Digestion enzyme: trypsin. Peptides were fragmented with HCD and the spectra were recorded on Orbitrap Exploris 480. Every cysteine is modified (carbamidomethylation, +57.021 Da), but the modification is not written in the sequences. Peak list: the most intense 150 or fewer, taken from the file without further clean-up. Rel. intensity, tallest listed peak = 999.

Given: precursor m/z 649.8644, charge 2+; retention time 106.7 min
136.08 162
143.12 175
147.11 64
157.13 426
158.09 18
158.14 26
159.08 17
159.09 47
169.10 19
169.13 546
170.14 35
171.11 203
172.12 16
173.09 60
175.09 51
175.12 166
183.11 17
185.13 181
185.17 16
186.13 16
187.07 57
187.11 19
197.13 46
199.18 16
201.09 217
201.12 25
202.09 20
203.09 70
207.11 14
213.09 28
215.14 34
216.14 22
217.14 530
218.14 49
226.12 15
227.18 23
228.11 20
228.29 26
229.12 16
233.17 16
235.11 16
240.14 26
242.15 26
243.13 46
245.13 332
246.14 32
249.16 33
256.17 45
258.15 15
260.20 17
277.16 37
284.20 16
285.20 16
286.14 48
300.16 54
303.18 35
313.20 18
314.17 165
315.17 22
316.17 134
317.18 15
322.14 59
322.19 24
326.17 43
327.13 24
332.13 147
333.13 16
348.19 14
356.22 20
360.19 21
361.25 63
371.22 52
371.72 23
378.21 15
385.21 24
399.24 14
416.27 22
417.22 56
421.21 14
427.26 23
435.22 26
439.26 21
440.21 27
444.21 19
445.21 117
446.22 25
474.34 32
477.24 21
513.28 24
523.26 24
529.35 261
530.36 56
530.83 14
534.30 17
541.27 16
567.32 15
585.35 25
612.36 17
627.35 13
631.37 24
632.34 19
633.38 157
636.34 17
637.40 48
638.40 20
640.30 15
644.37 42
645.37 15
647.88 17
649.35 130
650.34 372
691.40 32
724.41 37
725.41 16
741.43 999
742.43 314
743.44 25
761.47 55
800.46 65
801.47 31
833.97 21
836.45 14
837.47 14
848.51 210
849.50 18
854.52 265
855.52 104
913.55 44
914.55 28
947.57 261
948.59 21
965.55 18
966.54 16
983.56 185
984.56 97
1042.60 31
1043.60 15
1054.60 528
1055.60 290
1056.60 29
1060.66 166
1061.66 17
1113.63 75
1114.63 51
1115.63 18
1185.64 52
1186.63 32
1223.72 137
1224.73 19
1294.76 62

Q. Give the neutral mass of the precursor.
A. A neutral mass of 1297.714 Da follows from (m/z − 1.00728) × 2.

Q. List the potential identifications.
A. LMAELPDLLQR
Posterior probability: 99%
Alternatives: none in contention

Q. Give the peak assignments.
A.
175.12  y1
303.18  y2
416.27  y3
529.35  y4
644.37  y5
741.43  y6
371.22  y6++
854.52  y7
983.56  y8
1054.60  y9
1185.64  y10
245.13  b2
316.17  b3
445.21  b4
158.09  y1-NH3
399.24  y3-NH3
627.35  y5-NH3
724.41  y6-NH3
965.55  y8-H2O
217.14  a2
417.22  a4
173.09  internal-AE-CO
175.09  internal-MA-CO
199.18  internal-LL-CO
201.09  internal-AE
203.09  internal-MA
213.09  internal-PD
215.14  internal-EL-CO
227.18  internal-LL
229.12  internal-DL
242.15  internal-LQ
243.13  internal-EL
314.17  internal-AEL
326.17  internal-LPD
332.13  internal-MAE
439.26  internal-LPDL
567.32  internal-PDLLQ
202.09  internal-AE M+1
218.14  a2 M+1
246.14  b2 M+1
317.18  b3 M+1
333.13  internal-MAE M+1
446.22  b4 M+1
645.37  y5 M+1
725.41  y6-NH3 M+1
742.43  y6 M+1
855.52  y7 M+1
984.56  y8 M+1
1055.60  y9 M+1
1056.60  y9 M+2

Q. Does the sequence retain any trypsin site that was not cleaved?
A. Zero missed sites.

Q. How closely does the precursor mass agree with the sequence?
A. The calculated m/z is 649.8605, so the error is +6.0 ppm.

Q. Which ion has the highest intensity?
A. m/z 741.43: y6, the last 6 residues (PDLLQR), charge 1+.

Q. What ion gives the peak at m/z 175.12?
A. m/z: 175.12 | Ion: y1 | Description: the last residue (R), charge 1+